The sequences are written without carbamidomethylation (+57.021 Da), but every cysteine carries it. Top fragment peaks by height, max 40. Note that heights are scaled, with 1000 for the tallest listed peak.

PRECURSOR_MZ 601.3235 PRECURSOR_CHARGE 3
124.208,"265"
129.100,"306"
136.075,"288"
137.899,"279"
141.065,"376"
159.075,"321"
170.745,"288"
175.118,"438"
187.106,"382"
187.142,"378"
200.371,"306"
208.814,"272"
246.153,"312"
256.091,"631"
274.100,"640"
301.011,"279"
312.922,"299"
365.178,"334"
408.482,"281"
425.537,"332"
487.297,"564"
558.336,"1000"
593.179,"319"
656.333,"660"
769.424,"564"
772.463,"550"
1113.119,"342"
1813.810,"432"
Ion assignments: 175.118 y1, 246.153 y2, 487.297 y4, 558.336 y5, 772.463 y7, 159.075 b2, 274.100 b3, 141.065 b2-H2O, 256.091 b3-H2O
Peptide: GTDVLTGESGLTIAQIAR
Match confidence: high
Other possibilities: n/a
Modifications: none
Chemical formula: C76H132N22O28
Precursor error: -5.3 ppm
Backbone bonds with an ion: 7 of 17
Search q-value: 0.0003
Order not shown by the fragments: G1-T2, V4-L11, T12-I13, Q15-I16

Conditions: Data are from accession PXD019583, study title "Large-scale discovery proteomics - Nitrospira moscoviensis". Derived from Nitrospira moscoviensis. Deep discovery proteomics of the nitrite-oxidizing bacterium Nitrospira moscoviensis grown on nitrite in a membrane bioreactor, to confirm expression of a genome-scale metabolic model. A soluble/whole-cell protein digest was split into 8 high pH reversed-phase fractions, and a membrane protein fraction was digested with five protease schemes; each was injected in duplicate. Sample details: run type: fraction series; strain: M-1; genome: NZ_CP011801.1; material: cells; medium: NOB mineral salts medium with nitrite; setting: membrane bioreactor, steady state; extract: soluble protein fraction, high pH reversed-phase fractionated; fraction: high pH fraction 5. Protease: trypsin. Acquired on Q Exactive.